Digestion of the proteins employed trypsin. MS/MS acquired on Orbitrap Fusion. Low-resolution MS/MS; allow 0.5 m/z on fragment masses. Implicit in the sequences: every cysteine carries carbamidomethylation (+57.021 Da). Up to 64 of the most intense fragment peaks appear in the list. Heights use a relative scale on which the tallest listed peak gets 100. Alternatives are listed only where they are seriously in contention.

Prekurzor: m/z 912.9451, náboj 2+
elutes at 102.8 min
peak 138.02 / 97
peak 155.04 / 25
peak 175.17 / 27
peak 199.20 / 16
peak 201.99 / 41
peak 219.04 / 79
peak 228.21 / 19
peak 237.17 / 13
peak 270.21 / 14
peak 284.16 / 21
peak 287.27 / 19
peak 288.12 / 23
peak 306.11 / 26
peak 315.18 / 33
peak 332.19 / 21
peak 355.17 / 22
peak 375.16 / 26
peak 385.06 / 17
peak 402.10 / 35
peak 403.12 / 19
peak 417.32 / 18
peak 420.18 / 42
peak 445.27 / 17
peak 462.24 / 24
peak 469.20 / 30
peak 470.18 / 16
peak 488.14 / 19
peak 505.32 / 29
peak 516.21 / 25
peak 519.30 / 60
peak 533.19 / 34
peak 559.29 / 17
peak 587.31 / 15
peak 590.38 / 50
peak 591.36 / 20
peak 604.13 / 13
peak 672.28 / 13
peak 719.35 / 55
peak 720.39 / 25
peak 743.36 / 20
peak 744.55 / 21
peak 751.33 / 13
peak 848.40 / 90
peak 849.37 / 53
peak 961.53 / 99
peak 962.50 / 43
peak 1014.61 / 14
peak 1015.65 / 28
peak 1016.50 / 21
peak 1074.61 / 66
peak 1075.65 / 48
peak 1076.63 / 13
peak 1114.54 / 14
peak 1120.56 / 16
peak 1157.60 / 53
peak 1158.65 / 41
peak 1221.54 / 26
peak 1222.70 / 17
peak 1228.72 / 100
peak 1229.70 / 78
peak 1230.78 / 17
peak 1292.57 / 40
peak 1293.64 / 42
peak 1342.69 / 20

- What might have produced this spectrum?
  {"AM[Oxidation]SNIAM[Oxidation]LLEEAGSSLR": "99%"}

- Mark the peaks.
  y1 175.17
y3 375.16
y4 462.24
y5 519.30
y6 590.38
y7 719.35
y8 848.40
y9 961.53
y10 1074.61
y11 1221.54
y12 1292.57
b2 219.04
b3 306.11
b4 420.18
b5 533.19
b7 751.33
y2-H2O 270.21
y4-NH3 445.27
b4-H2O 402.10
b5-NH3 516.21
b6-NH3 587.31
a5 505.32
b3-H2O or y2 288.12
y6 isotope 591.36
y7 isotope 720.39
y8 isotope 849.37
y9 isotope 962.50
y10 isotope 1075.65
y11 isotope 1222.70